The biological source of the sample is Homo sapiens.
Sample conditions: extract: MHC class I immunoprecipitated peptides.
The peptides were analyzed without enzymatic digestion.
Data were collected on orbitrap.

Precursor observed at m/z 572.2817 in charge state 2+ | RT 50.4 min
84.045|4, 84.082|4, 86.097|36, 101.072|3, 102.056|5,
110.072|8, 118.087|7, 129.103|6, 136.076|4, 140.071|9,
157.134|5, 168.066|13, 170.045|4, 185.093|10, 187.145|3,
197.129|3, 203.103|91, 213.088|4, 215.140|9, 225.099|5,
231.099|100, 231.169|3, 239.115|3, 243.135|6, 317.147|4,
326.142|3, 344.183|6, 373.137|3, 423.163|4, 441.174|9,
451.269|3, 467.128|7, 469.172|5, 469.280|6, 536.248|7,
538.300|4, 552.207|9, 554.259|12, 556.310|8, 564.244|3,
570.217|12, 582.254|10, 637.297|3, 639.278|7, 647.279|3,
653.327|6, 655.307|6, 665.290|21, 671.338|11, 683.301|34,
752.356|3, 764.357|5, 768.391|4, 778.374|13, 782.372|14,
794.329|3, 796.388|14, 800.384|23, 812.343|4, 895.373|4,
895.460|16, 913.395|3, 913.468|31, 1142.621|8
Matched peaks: 84.045 immonium E-H2O; 86.097 immonium L/I; 102.056 immonium E; 110.072 immonium H; 118.087 y1; 187.145 int. TL-CO; 197.129 int. TL-H2O; 203.103 a2; 213.088 b2-H2O; 215.140 int. TL; 225.099 int. SH; 231.099 b2; 231.169 y2; 239.115 int. HT; 243.135 int. EI; 344.183 b3; 441.174 int. DSHT; 451.269 y4-H2O; 469.172 int. EDSH; 469.280 y4; 538.300 y5-H2O; 556.310 y5; 653.327 y6-H2O; 671.338 y6; 782.372 y7-H2O; 794.329 b7-H2O; 800.384 y7; 812.343 b7; 895.373 b8-H2O; 895.460 y8-H2O; 913.395 b8; 913.468 y8
Candidates:
1. TEIEDSHTLV (very high, 99%)
Elemental formula: C48H78N12O20
Precursor mass error: +2.9 ppm
Share of listed intensity explained: 64%
Cleavages seen: 8 of 9
Source protein: FAST kinase domain-containing protein 4 (TBRG4, Q969Z0)
Taxon: Homo sapiens